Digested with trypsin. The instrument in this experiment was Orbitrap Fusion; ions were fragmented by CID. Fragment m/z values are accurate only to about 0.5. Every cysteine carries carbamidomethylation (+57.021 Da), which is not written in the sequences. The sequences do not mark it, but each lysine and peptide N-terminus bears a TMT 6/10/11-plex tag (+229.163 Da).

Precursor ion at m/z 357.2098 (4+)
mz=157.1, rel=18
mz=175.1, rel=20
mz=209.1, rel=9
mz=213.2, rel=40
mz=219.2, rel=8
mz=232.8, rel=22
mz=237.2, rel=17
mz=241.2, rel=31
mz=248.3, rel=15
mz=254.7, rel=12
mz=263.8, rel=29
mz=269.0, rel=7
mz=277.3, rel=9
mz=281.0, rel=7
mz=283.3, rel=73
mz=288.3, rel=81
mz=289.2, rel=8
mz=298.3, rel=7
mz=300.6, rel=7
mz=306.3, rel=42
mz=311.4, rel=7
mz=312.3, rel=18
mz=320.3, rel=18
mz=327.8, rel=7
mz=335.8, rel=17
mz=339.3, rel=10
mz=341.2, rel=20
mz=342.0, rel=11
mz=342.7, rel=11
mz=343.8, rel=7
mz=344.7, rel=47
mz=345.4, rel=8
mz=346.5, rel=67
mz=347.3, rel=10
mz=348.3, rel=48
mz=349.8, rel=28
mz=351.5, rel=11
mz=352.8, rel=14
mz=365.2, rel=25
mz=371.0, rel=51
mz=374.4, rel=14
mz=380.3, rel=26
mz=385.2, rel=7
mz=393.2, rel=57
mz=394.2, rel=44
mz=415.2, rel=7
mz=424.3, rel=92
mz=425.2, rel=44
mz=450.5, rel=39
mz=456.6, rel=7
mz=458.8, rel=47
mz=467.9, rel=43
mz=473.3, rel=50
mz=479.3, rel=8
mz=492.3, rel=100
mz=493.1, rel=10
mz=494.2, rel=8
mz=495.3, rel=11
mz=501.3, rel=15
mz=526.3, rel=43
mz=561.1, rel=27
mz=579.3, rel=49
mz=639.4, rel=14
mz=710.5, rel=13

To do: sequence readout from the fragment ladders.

The precursor ion at m/z 357.2098 carries charge 4+, so its neutral mass is 1424.810 Da.

y-ion series, C-terminus onward, starting at 19.018 (water plus a proton):
y1 175.1: +156.1 = R
y2 288.3: +113.2 = L/I
y3 425.2: +136.9 = H
y4 526.3: +101.1 = T
y5 639.4: +113.1 = L/I
y6 710.5: +71.1 = A
How far from the last y ion to MH+? 715.3 = a gap (could be E + K(+229.16), after taking off the terminal +229.16, in either order)

b series (read from the N-terminus; start 1.007, a proton):
b1 393.2: +392.2 = Y with the terminal +229.16
b2 492.3: +99.1 = V
b3 579.3: +87.0 = S

b 579.3 plus y 710.5 differs from the neutral mass plus two protons by 137.0 = H

The spectrum matches YVSHALTHLR, whose calculated mass is 1424.809 Da. These steps cannot tell L from I.

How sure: 99%
Identified fragments:
175.1 y1
288.3 y2
425.2 y3
213.2 y3^2
526.3 y4
263.8 y4^2
639.4 y5
320.3 y5^2
710.5 y6
424.3 y7^2
283.3 y7^3
467.9 y8^2
393.2 b1
492.3 b2
579.3 b3
501.3 b7^2
415.2 y7-18^2
385.2 b5-18^2
365.2 a1
352.8 p-18^4
493.1 b2 13C